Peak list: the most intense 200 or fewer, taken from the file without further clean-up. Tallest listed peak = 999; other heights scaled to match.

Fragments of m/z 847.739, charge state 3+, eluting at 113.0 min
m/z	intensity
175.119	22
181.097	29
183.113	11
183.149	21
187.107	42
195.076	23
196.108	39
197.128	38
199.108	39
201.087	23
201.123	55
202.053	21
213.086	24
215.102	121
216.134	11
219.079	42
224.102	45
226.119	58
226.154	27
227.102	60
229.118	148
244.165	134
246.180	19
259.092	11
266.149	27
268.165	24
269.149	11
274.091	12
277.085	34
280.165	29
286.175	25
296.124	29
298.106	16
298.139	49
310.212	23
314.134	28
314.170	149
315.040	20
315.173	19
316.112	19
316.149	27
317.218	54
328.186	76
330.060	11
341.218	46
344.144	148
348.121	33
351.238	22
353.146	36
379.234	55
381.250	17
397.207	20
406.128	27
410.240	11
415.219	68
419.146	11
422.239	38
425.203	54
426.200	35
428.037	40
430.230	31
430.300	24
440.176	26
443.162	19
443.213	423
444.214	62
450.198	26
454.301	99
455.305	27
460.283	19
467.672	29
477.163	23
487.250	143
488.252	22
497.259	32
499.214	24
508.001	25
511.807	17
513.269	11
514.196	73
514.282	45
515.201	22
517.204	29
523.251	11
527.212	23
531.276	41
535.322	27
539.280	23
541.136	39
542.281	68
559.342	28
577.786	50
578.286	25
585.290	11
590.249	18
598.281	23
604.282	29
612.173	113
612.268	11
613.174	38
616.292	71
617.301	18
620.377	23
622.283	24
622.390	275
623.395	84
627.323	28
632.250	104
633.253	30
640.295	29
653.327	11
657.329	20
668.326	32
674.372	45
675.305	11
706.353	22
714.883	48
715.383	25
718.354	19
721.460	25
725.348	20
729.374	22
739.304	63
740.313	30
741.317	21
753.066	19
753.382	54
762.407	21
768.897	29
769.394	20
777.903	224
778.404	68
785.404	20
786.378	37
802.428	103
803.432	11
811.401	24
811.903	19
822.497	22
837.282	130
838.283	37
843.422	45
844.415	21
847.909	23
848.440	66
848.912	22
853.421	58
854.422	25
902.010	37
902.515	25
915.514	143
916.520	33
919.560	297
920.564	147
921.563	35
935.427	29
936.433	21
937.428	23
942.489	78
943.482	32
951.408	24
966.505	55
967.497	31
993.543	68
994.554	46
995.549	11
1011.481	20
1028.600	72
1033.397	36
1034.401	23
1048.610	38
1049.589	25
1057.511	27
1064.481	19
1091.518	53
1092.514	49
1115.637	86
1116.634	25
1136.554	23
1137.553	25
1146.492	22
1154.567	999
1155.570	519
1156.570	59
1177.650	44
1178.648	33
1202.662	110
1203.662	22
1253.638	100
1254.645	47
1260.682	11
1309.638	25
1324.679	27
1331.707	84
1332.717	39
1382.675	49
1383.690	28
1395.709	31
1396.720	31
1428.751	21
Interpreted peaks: y2 = 244.165, y4 = 454.301, y6 = 622.390, y7 = 721.460, y9 = 919.560, y9++ = 460.283, y10 = 1048.610, y11 = 1177.650, y12 = 1324.679, y13 = 1395.709, b2 = 315.040, b4 = 541.136, b5 = 612.173, b7 = 837.282, b9 = 1033.397, b10 = 1146.492, y2-H2O = 226.154, y12-CH4SO = 1260.682, b4-H3PO4 = 443.162, b5-H3PO4 = 514.196, b7-H3PO4 = 739.304, b9-H3PO4 = 935.427, y4 M+1 = 455.305, b5-H3PO4 M+1 = 515.201, b5 M+1 = 613.174, y6 M+1 = 623.395, b7-H3PO4 M+1 = 740.313, b7-H3PO4 M+2 = 741.317, b7 M+1 = 838.283, y9 M+1 = 920.564, y9 M+2 = 921.563, b9-H3PO4 M+1 = 936.433, b9-H3PO4 M+2 = 937.428, b9 M+1 = 1034.401, y11 M+1 = 1178.648, y13 M+1 = 1396.720
Likeliest peptide: M(+15.99)S(+79.97)PEAPQPVIAM(+15.99)EEPTVPAPLPK (99%)
Elemental formula: C109H178N25O38PS2
Monoisotopic mass: 2540.1944 Da
Explained intensity: 21%
Neutral mass: 2540.195 Da
Order taken from the database: M1-S2, P3-E4, P6-Q7, P8-V9, P15-T16, P18-A19, P20-L21, P22-K23

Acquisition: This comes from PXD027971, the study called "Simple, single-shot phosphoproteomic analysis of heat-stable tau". Species in the dataset: Macaca mulatta and Rattus norvegicus. Protein cleavage by trypsin. The mass spectrometer used for acquisition was Q Exactive.